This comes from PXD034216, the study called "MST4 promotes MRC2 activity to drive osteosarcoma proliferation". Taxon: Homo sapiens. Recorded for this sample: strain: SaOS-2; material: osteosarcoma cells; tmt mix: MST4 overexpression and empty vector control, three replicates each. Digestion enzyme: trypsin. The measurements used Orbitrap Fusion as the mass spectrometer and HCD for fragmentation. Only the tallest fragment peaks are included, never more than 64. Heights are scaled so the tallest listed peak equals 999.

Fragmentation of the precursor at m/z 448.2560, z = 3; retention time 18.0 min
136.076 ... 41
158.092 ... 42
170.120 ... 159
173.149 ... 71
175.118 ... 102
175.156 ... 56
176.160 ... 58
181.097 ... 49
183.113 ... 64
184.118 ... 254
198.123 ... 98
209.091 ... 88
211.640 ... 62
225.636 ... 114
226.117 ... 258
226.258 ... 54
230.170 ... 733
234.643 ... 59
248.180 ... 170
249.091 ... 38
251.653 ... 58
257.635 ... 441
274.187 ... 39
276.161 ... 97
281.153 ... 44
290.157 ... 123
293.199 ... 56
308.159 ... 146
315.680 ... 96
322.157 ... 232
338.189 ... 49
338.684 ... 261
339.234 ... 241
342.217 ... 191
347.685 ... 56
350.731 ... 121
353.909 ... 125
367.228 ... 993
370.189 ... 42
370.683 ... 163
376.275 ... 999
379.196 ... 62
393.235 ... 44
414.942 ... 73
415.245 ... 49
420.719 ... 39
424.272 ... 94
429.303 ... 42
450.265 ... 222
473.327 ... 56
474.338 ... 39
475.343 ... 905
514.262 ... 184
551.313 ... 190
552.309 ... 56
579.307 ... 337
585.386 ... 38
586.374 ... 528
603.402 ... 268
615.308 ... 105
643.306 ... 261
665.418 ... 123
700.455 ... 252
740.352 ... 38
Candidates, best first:
#1 (+229.16)-HM(+15.99)EPQVK(+229.16) - very high
Explained intensity: 71%
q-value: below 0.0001
Protein match: Mitochondrial import inner membrane translocase subunit TIM14 (DNAJC19, Q96DA6)
Position in protein: 28-34
Protein's organism: Homo sapiens
Measured neutral mass: 1341.746 Da
Order taken from the database: none
Peak identities: 184.118: b1²⁺; 198.123: internal-PQ-CO; 226.117: internal-PQ; 230.170: whole tag; 257.635: b2²⁺; 322.157: b3²⁺; 339.234: a1; 342.217: y4-NH3²⁺; 350.731: y4²⁺; 367.228: b1; 370.683: b4²⁺; 376.275: y1; 450.265: b2-CH4SO; 475.343: y2; 514.262: b2; 579.307: b3-CH4SO; 585.386: y3-H2O; 586.374: y3-NH3; 603.402: y3; 615.308: a3; 643.306: b3; 700.455: y4; 740.352: b4